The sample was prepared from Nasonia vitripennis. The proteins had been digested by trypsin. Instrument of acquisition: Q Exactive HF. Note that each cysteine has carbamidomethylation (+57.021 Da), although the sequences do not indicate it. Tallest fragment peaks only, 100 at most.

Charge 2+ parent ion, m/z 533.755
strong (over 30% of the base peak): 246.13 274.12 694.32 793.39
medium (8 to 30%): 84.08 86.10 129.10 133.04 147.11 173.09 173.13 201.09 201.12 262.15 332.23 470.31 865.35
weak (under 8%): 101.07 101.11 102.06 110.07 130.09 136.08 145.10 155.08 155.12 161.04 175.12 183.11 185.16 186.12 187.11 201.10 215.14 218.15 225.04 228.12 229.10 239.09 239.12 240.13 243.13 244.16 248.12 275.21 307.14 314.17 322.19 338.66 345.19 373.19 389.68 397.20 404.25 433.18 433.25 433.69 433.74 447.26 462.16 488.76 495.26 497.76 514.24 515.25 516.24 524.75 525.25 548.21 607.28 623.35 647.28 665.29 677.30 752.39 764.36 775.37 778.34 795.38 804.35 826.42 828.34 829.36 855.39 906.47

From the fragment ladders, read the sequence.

The uncharged mass of the precursor at m/z 533.755 (2+) is 1065.495 Da.

y series, C-terminal end first, starting from the mass of water plus a proton (19.018):
y1 147.11: +128.09 = K
y2 275.21: +128.10 = K
y3 332.23: +57.02 = G
y4 447.26: +115.03 = D
y5 607.28: +160.02 = C(+57.02)
y6 694.32: +87.04 = S
y7 793.39: +99.07 = V
y8 906.47: +113.08 = L/I
The gap from the last y ion to the whole peptide (MH+) is 160.03, which corresponds to C(+57.02)

b series read N-terminus first; origin at a proton (1.007):
b2 274.12: +273.11 = a mass that would fit C(+57.02) + L/I, or S + W
b3 373.19: +99.07 = V

The peptide CIVSCDGKK is the match, with a theoretical mass of 1065.495 Da. The steps do not tell L from I, so the letters chosen there are not shown by the ladders.

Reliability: very high
Assigned peaks:
  246.13 a2
  793.39 y7
  274.12 b2
  694.32 y6
  129.10 y1-H2O
  147.11 y1
  86.10 immonium L/I
  133.04 a1
  84.08 immonium K-NH3
  332.23 y3
  130.09 y1-NH3
  525.25 prec-NH3²⁺
  677.30 y6-NH3
  373.19 b3
  607.28 y5
  524.75 prec-H2O²⁺
  775.37 y7-H2O
  906.47 y8
  447.26 y4
  345.19 a3
  186.12 int GK
  187.11 int VS
  275.21 y2
  397.20 y7²⁺
  338.66 y6-H2O²⁺
  101.11 immonium K
  462.16 int VSCD